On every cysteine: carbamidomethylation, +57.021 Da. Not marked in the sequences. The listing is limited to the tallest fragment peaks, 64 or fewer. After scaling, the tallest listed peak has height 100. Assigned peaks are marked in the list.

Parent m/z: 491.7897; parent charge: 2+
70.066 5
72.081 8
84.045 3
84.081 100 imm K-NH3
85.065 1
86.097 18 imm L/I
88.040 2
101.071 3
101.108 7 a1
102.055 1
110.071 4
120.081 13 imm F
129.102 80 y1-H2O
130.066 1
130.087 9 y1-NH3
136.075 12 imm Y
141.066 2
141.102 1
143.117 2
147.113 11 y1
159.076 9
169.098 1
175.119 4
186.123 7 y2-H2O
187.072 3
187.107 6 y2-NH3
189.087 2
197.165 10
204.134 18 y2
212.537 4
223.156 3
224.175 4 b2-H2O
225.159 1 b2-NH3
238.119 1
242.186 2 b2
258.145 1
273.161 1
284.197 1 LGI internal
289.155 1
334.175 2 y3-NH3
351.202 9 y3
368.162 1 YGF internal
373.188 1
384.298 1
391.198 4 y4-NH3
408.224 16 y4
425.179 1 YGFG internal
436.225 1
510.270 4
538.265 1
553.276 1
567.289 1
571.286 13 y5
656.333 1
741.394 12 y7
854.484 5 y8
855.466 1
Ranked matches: {"KLGIYGFGK": "very strong, 99%"}
Theoretical neutral mass: 981.5648 Da
Precursor mass error: +0.1 ppm
Explained intensity: 80%
Backbone bonds with an ion: 7 of 8
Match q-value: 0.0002
Measured neutral mass: 981.565 Da
Residues the ladder does not order: G3-I4

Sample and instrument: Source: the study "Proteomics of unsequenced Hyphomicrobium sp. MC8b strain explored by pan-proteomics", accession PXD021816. This one is from Hyphomicrobium sp. MC8b. Sample details: strain: MC8b; material: cells; medium: mineral minimal medium; time: exponential phase; genome: PRJEB40967. Proteolysis: trypsin. Instrument | Q Exactive HF.